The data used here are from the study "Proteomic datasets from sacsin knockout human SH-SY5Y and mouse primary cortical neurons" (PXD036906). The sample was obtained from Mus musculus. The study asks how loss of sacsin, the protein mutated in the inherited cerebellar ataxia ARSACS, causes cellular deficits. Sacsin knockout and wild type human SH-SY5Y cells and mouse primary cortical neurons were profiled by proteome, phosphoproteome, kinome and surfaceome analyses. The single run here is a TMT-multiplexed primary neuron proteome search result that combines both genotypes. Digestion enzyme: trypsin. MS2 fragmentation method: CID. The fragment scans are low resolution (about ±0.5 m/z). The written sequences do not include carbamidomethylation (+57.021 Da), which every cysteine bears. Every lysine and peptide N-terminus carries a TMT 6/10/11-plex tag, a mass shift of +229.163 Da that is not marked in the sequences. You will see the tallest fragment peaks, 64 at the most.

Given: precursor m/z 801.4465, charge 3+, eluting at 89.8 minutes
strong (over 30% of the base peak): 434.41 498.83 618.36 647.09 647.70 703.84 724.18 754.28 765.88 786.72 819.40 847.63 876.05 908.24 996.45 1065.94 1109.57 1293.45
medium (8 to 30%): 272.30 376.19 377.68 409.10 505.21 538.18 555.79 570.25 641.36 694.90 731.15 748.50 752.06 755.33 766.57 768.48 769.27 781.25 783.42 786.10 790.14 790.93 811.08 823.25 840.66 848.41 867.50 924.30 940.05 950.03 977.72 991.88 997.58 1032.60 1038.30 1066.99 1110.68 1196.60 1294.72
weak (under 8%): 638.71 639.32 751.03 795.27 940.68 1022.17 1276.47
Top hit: NILALIELPSANTVGEEHPR
Probability correct: 99%
Runners-up: none in contention
Modifications: only the fixed ones | Chemical formula: C103[13C]4H177N28[15N]O33 | Calculated monoisotopic mass: 2401.3168 Da | Precursor error: +0.4 ppm | Share of listed intensity explained: 47% | Backbone bonds with an ion: 14 of 19 | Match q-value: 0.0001 | Observed mass: 2401.318 Da | Order not fixed by the main ion series: N1-L3, S10-A11, G15-E16, P19-R20
Ion assignments:
* 409.10 = y3+
* 538.18 = y4+
* 724.18 = y6+
* 823.25 = y7+
* 924.30 = y8+
* 1038.30 = y9+
* 1196.60 = y11+
* 1293.45 = y12+
* 703.84 = y13++
* 768.48 = y14++
* 570.25 = b3+
* 641.36 = b4+
* 754.28 = b5+
* 867.50 = b6+
* 996.45 = b7+
* 498.83 = b7++
* 1109.57 = b8+
* 1065.94 = b18++
* 1276.47 = y12-NH3+
* 694.90 = y13-H2O++
* 647.09 = y12++ or b10++
* 795.27 = parent-H2O+++
* 755.33 = b5+ iso1
* 1110.68 = b8+ iso1